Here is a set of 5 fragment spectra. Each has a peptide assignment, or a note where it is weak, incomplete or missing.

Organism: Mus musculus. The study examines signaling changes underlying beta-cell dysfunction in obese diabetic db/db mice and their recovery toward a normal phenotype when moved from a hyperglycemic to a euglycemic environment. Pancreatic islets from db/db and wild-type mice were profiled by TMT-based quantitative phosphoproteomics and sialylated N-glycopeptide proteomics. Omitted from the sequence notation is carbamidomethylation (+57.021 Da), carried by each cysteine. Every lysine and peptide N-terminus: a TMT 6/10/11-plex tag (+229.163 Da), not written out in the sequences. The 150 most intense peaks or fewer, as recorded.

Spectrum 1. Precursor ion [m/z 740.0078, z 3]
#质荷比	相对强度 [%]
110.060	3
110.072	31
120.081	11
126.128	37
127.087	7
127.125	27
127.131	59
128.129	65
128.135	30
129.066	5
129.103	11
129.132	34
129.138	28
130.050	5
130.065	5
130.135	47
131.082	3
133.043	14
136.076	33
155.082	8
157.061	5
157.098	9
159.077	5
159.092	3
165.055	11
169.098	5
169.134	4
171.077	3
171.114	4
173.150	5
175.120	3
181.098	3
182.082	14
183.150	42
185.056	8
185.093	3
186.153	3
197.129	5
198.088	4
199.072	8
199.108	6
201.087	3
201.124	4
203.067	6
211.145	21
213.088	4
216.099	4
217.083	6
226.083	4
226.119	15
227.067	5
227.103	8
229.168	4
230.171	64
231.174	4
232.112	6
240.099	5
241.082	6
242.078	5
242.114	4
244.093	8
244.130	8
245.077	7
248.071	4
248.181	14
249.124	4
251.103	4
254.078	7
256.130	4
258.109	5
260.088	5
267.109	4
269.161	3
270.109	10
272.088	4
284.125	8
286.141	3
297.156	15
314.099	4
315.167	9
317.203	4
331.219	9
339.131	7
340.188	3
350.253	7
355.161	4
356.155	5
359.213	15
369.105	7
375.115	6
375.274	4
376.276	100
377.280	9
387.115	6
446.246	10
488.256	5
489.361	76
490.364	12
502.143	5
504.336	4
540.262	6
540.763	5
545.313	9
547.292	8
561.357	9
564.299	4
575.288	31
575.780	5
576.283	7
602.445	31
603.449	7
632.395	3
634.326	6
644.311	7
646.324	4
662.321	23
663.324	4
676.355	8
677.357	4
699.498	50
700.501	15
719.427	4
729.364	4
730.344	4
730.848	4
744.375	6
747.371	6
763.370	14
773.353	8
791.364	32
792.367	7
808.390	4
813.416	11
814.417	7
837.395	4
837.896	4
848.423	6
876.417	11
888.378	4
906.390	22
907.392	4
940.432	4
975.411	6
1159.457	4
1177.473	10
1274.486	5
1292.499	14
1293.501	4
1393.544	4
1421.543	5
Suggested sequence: ESESEDSS(+79.97)DDEPLIK
ID confidence: tentative, 55%
Competing matches: ESESEDS(+79.97)SDDEPLIK [tentative, 45%]
Peak annotations (top candidate): 376.276 [y1]; 489.361 [y2]; 128.129 [reporter ion]; 230.171 [tag ion]; 127.131 [reporter ion]; 699.498 [y4]; 130.135 [reporter ion]; 183.150 [int PL-CO]; 126.128 [reporter ion]; 129.132 [reporter ion]; 791.364 [b5]; 602.445 [y3]; 575.288 [b3]; 128.135 [reporter ion]; 129.138 [reporter ion]; 127.125 [reporter ion]; 662.321 [b4]; 906.390 [b6]; 211.145 [int PL]; 700.501 [y4 iso1]; 359.213 [b1]; 763.370 [a5]; 1292.499 [b10-H3PO4]; 490.364 [y2 iso1]; 446.246 [b2]; 1177.473 [b9-H3PO4]; 331.219 [a1]; 377.280 [y1 iso1]; 547.292 [a3]; 185.056 [int DS-H2O]; 227.103 [int EP]; 199.072 [int SE-H2O]; 773.353 [b5-H2O]; 245.077 [int ED]; 792.367 [b5 iso1]; 350.253 [y4^2+]; 576.283 [b3 iso1]; 603.449 [y3 iso1]; 644.311 [b4-H2O]; 634.326 [a4]; 217.083 [int SE]; 203.067 [int DS]; 199.108 [int EP-CO]; 975.411 [b7-H2O]; 1421.543 [b11-H3PO4]; 227.067 [int ED-H2O]; 888.378 [b6-H2O]; 663.324 [b4 iso1]; 1293.501 [b10-H3PO4 iso1]; 907.392 [b6 iso1]; 231.174 [tag ion iso1]; 340.188 [int EPL]

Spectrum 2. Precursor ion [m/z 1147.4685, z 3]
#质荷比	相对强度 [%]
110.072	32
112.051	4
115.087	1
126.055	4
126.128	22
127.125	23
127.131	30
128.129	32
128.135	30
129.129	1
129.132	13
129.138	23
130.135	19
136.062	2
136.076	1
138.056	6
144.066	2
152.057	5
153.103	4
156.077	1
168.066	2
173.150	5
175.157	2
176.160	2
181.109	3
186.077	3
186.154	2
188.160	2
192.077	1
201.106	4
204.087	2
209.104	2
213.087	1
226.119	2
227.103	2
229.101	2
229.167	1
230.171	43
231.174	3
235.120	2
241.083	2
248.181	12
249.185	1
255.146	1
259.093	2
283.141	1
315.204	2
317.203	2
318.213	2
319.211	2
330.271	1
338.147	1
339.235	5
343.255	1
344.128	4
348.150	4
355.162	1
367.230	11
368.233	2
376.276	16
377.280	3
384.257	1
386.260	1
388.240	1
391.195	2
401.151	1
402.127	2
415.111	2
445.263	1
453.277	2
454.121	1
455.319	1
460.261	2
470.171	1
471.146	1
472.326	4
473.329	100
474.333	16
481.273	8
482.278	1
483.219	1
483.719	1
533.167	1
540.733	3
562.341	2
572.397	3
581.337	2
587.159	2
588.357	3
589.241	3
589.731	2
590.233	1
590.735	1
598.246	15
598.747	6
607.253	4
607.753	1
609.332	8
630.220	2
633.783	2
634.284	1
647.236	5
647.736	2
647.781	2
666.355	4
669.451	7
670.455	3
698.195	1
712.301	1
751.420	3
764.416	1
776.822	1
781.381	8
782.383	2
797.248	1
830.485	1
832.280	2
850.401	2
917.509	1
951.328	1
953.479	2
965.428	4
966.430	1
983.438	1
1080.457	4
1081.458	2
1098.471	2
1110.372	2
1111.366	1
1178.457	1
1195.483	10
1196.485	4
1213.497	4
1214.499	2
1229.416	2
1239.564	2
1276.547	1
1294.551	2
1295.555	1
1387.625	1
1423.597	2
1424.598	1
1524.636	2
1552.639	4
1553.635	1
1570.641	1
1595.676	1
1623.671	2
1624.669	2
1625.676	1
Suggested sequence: HNQGDS(+79.97)DDDVEEAHPMDGNDSDYDPK
ID confidence: confident, 99%
Elemental formula: C131[13C]8H205N36[15N]2O60PS
Peak annotations: 473.329 [y2]; 230.171 [tag ion]; 110.072 [imm H]; 128.129 [reporter ion]; 127.131 [reporter ion]; 128.135 [reporter ion]; 129.138 [reporter ion]; 127.125 [reporter ion]; 126.128 [reporter ion]; 130.135 [reporter ion]; 376.276 [y1]; 474.333 [y2 iso1]; 598.246 [b9-H3PO4^2+]; 129.132 [reporter ion]; 367.230 [b1]; 1195.483 [b9-H3PO4]; 609.332 [b3]; 481.273 [b2]; 781.381 [b5]; 598.747 [b9-H3PO4^2+ iso1]; 339.235 [a1]; 647.236 [b9^2+]; 1552.639 [b12-H3PO4]; 201.106 [int PM-CO]; 1080.457 [b8-H3PO4]; 965.428 [b7-H3PO4]; 666.355 [b4]; 344.128 [int PMD]; 1196.485 [b9-H3PO4 iso1]; 231.174 [tag ion iso1]; 588.357 [y3]; 751.420 [y4]; 377.280 [y1 iso1]; 540.733 [b8-H3PO4^2+]; 181.109 [int AH-CO]; 782.383 [b5 iso1]; 953.479 [y6]; 259.093 [int EE]; 453.277 [a2]; 630.220 [int PMDGND]; 647.736 [b9^2+ iso1]; 1624.669 [b13-H3PO4 iso1]; 647.781 [b10-H3PO4^2+]; 1623.671 [b13-H3PO4]; 209.104 [int AH]; 235.120 [int HP]; 1423.597 [b11-H3PO4]; 1294.551 [b10-H3PO4]; 241.083 [int EE-H2O]; 368.233 [b1 iso1]; 850.401 [b6-H3PO4]; 581.337 [a3]; 391.195 [b5^2+]; 402.127 [int DGND]; 1239.564 [y9]; 1081.458 [b8-H3PO4 iso1]; 229.101 [int PM]; 483.219 [b7-H3PO4^2+]; 455.319 [y2-H2O]; 1553.635 [b12-H3PO4 iso1]; 401.151 [int PMDG]; 712.301 [b11-H3PO4^2+]; 482.278 [b2 iso1]; 966.430 [b7-H3PO4 iso1]; 1424.598 [b11-H3PO4 iso1]; 483.719 [b7-H3PO4^2+ iso1]; 776.822 [b12-H3PO4^2+]; 1295.555 [b10-H3PO4 iso1]; 1625.676 [b13-H3PO4 iso2]; 213.087 [int DP]; 129.129 [reporter ion]; 136.076 [imm Y]; 338.147 [int EAH]

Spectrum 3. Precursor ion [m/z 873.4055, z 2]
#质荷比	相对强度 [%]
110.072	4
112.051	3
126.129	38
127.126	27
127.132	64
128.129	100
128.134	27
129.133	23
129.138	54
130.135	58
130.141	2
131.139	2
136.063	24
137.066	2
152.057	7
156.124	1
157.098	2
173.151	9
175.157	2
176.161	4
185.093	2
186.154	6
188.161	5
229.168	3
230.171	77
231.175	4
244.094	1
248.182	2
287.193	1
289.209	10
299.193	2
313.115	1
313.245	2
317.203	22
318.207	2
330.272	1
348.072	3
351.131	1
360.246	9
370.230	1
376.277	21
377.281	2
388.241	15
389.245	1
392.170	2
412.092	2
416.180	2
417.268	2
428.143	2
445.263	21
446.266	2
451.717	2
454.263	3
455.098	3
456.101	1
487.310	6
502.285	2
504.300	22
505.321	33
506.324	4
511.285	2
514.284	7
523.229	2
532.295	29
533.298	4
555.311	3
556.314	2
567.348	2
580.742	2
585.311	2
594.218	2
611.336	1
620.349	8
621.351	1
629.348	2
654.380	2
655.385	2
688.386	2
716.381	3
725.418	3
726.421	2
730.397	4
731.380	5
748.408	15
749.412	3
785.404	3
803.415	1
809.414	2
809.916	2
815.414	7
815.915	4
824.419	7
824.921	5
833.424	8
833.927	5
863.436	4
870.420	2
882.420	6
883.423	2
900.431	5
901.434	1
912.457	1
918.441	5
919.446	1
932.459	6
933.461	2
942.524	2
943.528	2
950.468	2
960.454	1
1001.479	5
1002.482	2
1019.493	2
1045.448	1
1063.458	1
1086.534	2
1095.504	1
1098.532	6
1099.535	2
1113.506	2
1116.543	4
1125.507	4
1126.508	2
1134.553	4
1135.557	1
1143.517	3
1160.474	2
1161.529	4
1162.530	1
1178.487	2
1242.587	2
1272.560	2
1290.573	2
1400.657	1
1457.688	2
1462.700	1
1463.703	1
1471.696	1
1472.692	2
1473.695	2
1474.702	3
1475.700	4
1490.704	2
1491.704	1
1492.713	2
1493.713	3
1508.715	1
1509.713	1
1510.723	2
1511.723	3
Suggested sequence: SAGSPSS(+79.97)DQDEK
ID confidence: leaning, 80%
Competing matches: SAGSPS(+79.97)SDQDEK [doubtful, 20%]
Peak annotations (top candidate): 128.129 [reporter ion]; 230.171 [tag ion]; 127.132 [reporter ion]; 130.135 [reporter ion]; 129.138 [reporter ion]; 126.129 [reporter ion]; 505.321 [y2]; 532.295 [b4]; 127.126 [reporter ion]; 128.134 [reporter ion]; 129.133 [reporter ion]; 317.203 [b1]; 504.300 [a4]; 376.277 [y1]; 445.263 [b3]; 388.241 [b2]; 748.408 [y4]; 289.209 [a1]; 360.246 [a2]; 620.349 [y3]; 824.419 [precursor-H3PO4^2+]; 514.284 [b4-H2O]; 932.459 [y6-H3PO4]; 487.310 [y2-H2O]; 900.431 [b8-H3PO4]; 731.380 [y4-NH3]; 824.921 [precursor-H3PO4^2+ iso1]; 506.324 [y2 iso1]; 231.175 [tag ion iso1]; 533.298 [b4 iso1]; 1116.543 [y8-H3PO4]; 863.436 [y5]; 730.397 [y4-H2O]; 749.412 [y4 iso1]; 716.381 [b6]; 1143.517 [b10-H3PO4]; 785.404 [b7-H3PO4]; 417.268 [a3]; 688.386 [a6]; 446.266 [b3 iso1]; 130.141 [reporter ion]; 1272.560 [b11-H3PO4]; 131.139 [reporter ion]; 933.461 [y6-H3PO4 iso1]; 377.281 [y1 iso1]; 185.093 [int SP]; 157.098 [int SP-CO]; 1019.493 [y7-H3PO4]; 318.207 [b1 iso1]; 629.348 [b5]; 621.351 [y3 iso1]; 370.230 [b2-H2O]; 244.094 [int DQ]; 611.336 [b5-H2O]; 901.434 [b8-H3PO4 iso1]; 389.245 [b2 iso1]

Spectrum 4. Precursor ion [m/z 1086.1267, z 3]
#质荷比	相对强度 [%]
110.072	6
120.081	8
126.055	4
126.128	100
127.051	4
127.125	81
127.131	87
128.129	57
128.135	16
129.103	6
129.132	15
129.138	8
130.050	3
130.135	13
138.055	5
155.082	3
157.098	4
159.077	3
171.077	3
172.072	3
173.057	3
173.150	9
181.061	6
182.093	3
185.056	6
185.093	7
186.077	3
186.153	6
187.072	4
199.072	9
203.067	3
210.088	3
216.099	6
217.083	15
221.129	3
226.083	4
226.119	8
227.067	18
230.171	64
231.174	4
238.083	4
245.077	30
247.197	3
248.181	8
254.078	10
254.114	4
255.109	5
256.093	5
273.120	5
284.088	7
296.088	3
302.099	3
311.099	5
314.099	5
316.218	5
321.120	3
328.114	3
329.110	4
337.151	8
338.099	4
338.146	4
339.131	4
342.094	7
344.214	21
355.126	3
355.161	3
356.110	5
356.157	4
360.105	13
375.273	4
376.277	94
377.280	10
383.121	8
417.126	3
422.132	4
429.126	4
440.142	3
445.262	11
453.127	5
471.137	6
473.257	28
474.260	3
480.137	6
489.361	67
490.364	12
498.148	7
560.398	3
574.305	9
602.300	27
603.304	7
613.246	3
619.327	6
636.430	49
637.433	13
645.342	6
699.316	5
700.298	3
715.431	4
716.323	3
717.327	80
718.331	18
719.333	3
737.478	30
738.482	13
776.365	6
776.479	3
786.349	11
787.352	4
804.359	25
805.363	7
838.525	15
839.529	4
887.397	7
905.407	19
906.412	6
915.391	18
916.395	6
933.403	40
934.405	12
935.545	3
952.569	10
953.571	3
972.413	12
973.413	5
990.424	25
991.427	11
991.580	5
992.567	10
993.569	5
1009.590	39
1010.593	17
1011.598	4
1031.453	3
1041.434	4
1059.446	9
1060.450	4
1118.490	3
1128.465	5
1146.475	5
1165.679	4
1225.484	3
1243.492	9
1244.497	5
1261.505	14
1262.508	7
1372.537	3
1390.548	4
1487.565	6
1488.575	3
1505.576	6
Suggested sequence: NEEDSEGS(+79.97)SDEDEDEDGVGNTTFLK
ID confidence: leaning, 65%
Competing matches: NEEDSEGSS(+79.97)DEDEDEDGVGNTTFLK [doubtful, 30%]
Peak annotations (top candidate): 126.128 [reporter ion]; 376.277 [y1]; 127.131 [reporter ion]; 127.125 [reporter ion]; 717.327 [b4]; 489.361 [y2]; 230.171 [tag ion]; 128.129 [reporter ion]; 636.430 [y3]; 933.403 [b6]; 1009.590 [y7]; 737.478 [y4]; 245.077 [int ED]; 473.257 [b2]; 602.300 [b3]; 990.424 [b7]; 804.359 [b5]; 344.214 [b1]; 905.407 [a6]; 718.331 [b4 iso1]; 915.391 [b6-H2O]; 227.067 [int ED-H2O]; 1010.593 [y7 iso1]; 128.135 [reporter ion]; 838.525 [y5]; 217.083 [int SE]; 129.132 [reporter ion]; 1261.505 [b10-H3PO4]; 738.482 [y4 iso1]; 130.135 [reporter ion]; 637.433 [y3 iso1]; 360.105 [int DED]; 934.405 [b6 iso1]; 490.364 [y2 iso1]; 972.413 [b7-H2O]; 786.349 [b5-H2O]; 445.262 [a2]; 991.427 [b7 iso1]; 377.280 [y1 iso1]; 992.567 [y7-NH3]; 952.569 [y6]; 1059.446 [b8-H3PO4]; 574.305 [a3]; 199.072 [int SE-H2O]; 129.138 [reporter ion]; 120.081 [imm F]; 342.094 [int DED-H2O]; 805.363 [b5 iso1]; 1262.508 [b10-H3PO4 iso1]; 603.304 [b3 iso1]; 284.088 [int EDG-H2O]; 185.056 [int DS-H2O]; 916.395 [b6-H2O iso1]; 906.412 [a6 iso1]; 216.099 [int NT]; 1505.576 [b12-H3PO4]; 129.103 [int GV-CO]; 776.365 [a5]; 1146.475 [b9-H3PO4]; 991.580 [y7-H2O]; 273.120 [int GNT]; 699.316 [b4-H2O]; 993.569 [y7-NH3 iso1]; 255.109 [int GNT-H2O]; 316.218 [a1]; 973.413 [b7-H2O iso1]; 1165.679 [y9]; 1390.548 [b11-H3PO4]; 157.098 [int GV]; 839.529 [y5 iso1]; 1011.598 [y7 iso2]; 231.174 [tag ion iso1]; 787.352 [b5-H2O iso1]; 1060.450 [b8-H3PO4 iso1]; 187.072 [int EG]; 172.072 [int GN]; 953.571 [y6 iso1]; 203.067 [int DS]; 700.298 [b4-NH3]; 173.057 [int DG]; 474.260 [b2 iso1]; 935.545 [y6-NH3]; 159.077 [int EG-CO]; 417.126 [int DEDG]; 302.099 [int EDG]; 719.333 [b4 iso2]

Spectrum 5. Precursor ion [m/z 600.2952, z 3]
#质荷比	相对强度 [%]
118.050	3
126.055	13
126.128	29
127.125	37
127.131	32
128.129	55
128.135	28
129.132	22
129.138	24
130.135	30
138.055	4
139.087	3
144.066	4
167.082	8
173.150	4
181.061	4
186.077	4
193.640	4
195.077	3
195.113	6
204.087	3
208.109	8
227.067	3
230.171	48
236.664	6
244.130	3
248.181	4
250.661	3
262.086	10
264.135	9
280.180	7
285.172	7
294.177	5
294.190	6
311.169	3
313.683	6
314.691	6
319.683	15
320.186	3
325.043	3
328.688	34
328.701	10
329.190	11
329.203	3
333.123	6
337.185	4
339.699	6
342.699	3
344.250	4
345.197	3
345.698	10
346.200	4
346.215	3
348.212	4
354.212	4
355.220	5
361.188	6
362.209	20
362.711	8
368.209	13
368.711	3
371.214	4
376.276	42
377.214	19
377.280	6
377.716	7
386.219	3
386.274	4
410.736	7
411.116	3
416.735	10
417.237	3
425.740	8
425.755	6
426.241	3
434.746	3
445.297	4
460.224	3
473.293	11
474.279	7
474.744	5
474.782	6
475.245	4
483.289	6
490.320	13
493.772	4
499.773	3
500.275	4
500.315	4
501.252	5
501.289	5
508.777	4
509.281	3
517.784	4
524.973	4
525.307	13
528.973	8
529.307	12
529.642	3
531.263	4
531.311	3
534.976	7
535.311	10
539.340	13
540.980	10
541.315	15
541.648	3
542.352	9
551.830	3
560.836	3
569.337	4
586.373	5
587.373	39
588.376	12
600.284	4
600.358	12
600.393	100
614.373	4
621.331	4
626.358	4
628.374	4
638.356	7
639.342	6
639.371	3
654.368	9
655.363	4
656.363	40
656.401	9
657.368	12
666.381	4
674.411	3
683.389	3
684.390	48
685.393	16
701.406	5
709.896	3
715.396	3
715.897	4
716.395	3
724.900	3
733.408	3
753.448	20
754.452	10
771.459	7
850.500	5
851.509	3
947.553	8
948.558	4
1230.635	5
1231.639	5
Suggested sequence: RNSS(+79.97)PPPS(+79.97)PNK
ID confidence: leaning, 70%
Competing matches: RNS(+79.97)SPPPS(+79.97)PNK [doubtful, 30%]
Peak annotations (top candidate): 128.129 [reporter ion]; 230.171 [tag ion]; 376.276 [y1]; 656.363 [b4-H3PO4]; 587.373 [y3]; 127.125 [reporter ion]; 328.688 [b4-H3PO4^2+]; 127.131 [reporter ion]; 130.135 [reporter ion]; 126.128 [reporter ion]; 128.135 [reporter ion]; 129.138 [reporter ion]; 129.132 [reporter ion]; 377.214 [b5-H3PO4^2+]; 490.320 [y2]; 657.368 [b4-H3PO4 iso1]; 588.376 [y3 iso1]; 473.293 [y2-NH3]; 329.190 [b4-H3PO4^2+ iso1]; 328.701 [y4-H3PO4^2+]; 656.401 [y4-H3PO4]; 425.740 [b6-H3PO4^2+]; 377.716 [b5-H3PO4^2+ iso1]; 285.172 [b3-H2O^2+]; 294.190 [y3^2+]; 425.755 [y6-H3PO4^2+]; 377.280 [y1 iso1]; 483.289 [b2-NH3]; 294.177 [b3^2+]; 386.274 [b1]; 569.337 [b3-H2O]; 193.640 [b1^2+]; 500.315 [b2]; 250.661 [b2^2+]; 329.203 [y4-H3PO4^2+ iso1]; 426.241 [b6-H3PO4^2+ iso1]